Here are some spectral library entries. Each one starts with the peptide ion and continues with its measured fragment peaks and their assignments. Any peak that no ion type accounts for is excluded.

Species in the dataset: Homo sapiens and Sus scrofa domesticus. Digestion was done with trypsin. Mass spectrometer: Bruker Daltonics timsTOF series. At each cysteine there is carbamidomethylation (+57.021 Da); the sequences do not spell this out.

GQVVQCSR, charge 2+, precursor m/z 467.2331
262.147 5 y2
285.153 21 b3
289.097 4 internal-QC
327.204 2 internal-QVV
405.157 6 y3-NH3
422.182 15 y3
512.290 2 b5
532.230 3 y4-H2O
533.210 8 y4-NH3
550.239 65 y4
632.280 5 y5-NH3
649.311 100 y5
731.363 4 y6-NH3
748.378 72 y6
Chance of being right: 99%